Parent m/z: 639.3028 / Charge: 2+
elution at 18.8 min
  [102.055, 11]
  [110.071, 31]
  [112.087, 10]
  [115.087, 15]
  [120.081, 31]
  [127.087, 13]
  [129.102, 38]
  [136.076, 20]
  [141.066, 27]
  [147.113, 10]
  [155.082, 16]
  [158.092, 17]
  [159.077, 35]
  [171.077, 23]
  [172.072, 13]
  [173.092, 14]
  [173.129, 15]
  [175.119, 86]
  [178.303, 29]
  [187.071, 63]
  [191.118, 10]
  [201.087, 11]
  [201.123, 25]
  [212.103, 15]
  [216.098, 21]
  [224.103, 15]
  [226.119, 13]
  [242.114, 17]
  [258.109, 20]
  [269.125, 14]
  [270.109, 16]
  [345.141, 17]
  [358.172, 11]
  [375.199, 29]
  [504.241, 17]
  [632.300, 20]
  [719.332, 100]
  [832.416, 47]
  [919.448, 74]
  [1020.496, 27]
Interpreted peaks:
immonium E: 102.055
immonium R-NH3: 112.087
AT-H2O internal: 155.082
y1-NH3: 158.092
a2: 159.077
AT internal: 173.092
SL-CO internal: 173.129
y1: 175.119
b2: 187.071
EA internal: 201.087
SL internal: 201.123
SQ internal: 216.098
b3: 258.109
SQE internal: 345.141
y3-NH3: 358.172
y3: 375.199
y4: 504.241
y5: 632.300
y6: 719.332
y7: 832.416
y8: 919.448
y9: 1020.496
Sequence: ADATSLSQEAER, probability 0.99
Modified residues: none; Chemical formula: C50H84N16O23; Calculated monoisotopic mass: 1276.5895 Da; Mass error: +1.2 ppm; Matched intensity: 66%; Bonds covered: 9 of 11; Organism: Scylla paramamosain; Observed mass: 1276.591 Da; Order not shown by the fragments: A1-D2, A10-E11

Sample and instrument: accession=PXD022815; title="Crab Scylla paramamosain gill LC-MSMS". The sample originates from Scylla paramamosain. The protease here was trypsin. Acquisition: HCD on Orbitrap Fusion Lumos.